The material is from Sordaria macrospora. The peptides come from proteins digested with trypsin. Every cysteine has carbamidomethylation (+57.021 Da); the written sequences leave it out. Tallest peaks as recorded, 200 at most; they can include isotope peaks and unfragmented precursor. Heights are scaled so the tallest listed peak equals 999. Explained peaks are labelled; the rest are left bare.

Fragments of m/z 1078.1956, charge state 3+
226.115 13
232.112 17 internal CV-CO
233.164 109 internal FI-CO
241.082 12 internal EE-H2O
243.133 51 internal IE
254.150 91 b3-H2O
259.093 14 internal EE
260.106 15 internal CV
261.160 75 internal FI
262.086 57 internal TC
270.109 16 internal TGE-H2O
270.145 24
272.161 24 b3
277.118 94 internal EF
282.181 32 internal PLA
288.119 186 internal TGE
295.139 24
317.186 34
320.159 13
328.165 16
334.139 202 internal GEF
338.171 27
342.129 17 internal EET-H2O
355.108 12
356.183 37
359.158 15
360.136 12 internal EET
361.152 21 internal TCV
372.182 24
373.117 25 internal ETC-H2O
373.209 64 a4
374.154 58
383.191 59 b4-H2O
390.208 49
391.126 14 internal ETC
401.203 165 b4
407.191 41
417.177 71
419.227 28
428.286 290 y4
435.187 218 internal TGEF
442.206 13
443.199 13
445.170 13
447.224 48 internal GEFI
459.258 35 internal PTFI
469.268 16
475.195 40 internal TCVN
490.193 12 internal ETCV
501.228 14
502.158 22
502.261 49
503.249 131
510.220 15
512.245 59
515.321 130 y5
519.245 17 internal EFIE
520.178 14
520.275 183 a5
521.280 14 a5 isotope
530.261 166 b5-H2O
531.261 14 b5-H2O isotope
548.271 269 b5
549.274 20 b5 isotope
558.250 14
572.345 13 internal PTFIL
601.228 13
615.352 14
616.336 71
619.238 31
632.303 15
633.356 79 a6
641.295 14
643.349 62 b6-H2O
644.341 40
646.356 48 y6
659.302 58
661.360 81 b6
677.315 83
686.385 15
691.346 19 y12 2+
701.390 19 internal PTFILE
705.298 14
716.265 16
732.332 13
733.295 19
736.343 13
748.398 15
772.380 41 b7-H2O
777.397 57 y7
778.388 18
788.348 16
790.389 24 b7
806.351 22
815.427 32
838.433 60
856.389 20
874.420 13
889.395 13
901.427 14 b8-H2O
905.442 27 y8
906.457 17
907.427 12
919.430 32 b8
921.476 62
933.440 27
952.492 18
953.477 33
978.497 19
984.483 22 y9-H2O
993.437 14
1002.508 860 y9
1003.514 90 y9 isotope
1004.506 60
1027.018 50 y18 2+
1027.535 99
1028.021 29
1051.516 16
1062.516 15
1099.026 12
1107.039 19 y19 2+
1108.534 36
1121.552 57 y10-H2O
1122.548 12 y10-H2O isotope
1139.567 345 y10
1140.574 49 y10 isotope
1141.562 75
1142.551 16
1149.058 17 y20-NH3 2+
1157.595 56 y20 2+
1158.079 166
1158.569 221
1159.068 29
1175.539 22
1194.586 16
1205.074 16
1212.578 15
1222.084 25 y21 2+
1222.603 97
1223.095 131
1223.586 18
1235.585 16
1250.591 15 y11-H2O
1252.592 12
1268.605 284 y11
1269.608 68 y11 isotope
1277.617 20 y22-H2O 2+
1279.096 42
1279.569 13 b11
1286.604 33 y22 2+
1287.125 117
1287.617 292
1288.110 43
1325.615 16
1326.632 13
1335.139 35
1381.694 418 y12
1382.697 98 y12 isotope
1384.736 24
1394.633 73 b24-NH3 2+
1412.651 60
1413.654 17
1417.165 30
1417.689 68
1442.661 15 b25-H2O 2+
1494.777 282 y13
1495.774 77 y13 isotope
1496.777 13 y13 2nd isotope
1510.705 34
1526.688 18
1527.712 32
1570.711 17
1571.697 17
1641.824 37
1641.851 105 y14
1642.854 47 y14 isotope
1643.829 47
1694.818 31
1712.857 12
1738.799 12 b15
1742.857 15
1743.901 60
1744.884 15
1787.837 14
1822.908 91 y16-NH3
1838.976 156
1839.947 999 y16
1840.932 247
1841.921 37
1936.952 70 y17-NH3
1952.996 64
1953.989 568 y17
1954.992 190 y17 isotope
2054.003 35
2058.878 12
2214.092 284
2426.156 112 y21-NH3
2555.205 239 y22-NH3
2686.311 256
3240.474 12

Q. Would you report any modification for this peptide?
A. No, none.

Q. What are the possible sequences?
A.
* LTGEFIEETCVNPTFILEHPQMMSPLAK (99%)

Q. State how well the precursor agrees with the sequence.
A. Theoretical m/z = 1078.1958, thus error = -0.1 ppm.

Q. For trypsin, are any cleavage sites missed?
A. Zero.